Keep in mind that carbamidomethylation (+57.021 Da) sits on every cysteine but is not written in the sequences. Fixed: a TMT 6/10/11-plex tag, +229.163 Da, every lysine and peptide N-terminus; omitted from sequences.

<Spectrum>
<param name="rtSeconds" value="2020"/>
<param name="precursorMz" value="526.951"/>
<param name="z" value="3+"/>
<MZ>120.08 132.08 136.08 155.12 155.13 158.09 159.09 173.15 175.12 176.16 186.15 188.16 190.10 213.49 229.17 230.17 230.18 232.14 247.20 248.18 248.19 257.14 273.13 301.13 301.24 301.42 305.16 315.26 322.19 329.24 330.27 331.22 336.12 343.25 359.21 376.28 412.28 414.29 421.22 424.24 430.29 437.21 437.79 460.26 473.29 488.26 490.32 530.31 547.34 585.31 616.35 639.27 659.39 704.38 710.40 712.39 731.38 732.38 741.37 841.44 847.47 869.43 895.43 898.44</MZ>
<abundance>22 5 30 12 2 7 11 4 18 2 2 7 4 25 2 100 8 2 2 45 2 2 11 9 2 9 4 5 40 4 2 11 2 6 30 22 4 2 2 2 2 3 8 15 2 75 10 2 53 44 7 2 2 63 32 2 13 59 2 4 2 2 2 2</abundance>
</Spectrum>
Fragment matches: [(120.08, "immonium F"), (136.08, "immonium Y"), (230.17, "whole tag"), (273.13, "int. HY-CO"), (301.13, "int. HY"), (331.22, "a_1"), (359.21, "b_1"), (376.28, "y_1"), (424.24, "y_5++"), (460.26, "a_2"), (473.29, "y_2-NH3"), (488.26, "b_2"), (490.32, "y_2"), (530.31, "y_3-NH3"), (547.34, "y_3"), (585.31, "b_3"), (704.38, "a_4"), (710.40, "y_4"), (732.38, "b_4"), (841.44, "a_5"), (847.47, "y_5"), (869.43, "b_5")]
Interpretation: EEPFHYGNK
Probability: 0.99
Modified residues: only the fixed ones
Theoretical neutral mass: 1577.8244 Da
Explained intensity: 68%
Bond coverage: 8 of 8
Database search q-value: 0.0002
From protein: Prickle-like protein 2 (Prickle2, Q80Y24)
Organism: Mus musculus
Observed mass: 1577.831 Da
Order not shown by the fragments: none
Another precursor seems to contribute: LASDDFR, 2+, precursor 526.78. Ions: y_1 175.12, y_2 322.19, b_2 414.29, y_3 437.21, b_4 616.35, y_5 639.27, b_5 731.38

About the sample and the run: The sample analysed here came from Mus musculus. Experimental condition: run type: fraction series; material: hippocampus; time: 12 months of age; extract: RIPA-insoluble fraction (8 M urea, 2% SDS); tmt mix: wild type and N40K transgenic; fraction: 35. The protein sample was treated with trypsin for digestion. The spectra come from Q Exactive HF, and fragmentation was by HCD.